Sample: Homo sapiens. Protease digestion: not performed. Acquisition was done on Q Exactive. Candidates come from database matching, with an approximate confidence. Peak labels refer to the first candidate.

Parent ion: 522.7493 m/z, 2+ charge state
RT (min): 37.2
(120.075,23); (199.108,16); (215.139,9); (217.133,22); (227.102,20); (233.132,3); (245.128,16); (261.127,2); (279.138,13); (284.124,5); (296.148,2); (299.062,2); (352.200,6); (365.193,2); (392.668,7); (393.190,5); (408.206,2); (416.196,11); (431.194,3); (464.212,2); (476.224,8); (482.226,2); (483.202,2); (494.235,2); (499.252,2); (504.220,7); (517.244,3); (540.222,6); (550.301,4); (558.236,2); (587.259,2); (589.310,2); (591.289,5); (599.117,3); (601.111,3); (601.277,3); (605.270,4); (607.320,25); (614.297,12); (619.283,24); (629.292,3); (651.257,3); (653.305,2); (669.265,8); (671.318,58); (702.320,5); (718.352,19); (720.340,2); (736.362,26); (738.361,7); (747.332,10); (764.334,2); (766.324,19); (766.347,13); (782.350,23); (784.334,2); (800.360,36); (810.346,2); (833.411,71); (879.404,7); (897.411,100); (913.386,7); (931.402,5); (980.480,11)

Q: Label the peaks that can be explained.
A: 199.108 = internal PT; 215.139 = y2-CH4SO; 217.133 = a2; 227.102 = internal PE; 245.128 = b2; 261.127 = y2-H2O; 279.138 = y2; 284.124 = internal PEG; 352.200 = y3-CH4SO; 393.190 = internal GPTH; 416.196 = y3; 431.194 = b4; 482.226 = internal PEGPT; 483.202 = internal PTHM(+15.99); 517.244 = y4; 550.301 = y5-CH4SO; 607.320 = y6-CH4SO; 614.297 = y5; 619.283 = internal PEGPTH; 629.292 = b6; 653.305 = y6-H2O; 671.318 = y6; 736.362 = y7-CH4SO; 738.361 = a7; 766.347 = b7; 782.350 = y7-H2O; 800.360 = y7; 833.411 = y8-CH4SO; 879.404 = y8-H2O; 897.411 = y8; 913.386 = b8

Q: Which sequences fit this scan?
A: FPEGPTHM(+15.99)L
Match confidence: very high, 99%

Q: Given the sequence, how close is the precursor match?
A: Theoretical m/z 522.7446; mass error +9.0 ppm.

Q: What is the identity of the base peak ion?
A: The signal at m/z 897.411 corresponds to y8, namely the last 8 residues (PEGPTHML), charge 1+.

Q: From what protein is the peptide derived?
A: Proteasome activator complex subunit 4 (PSME4, Q14997), residues 474 to 482.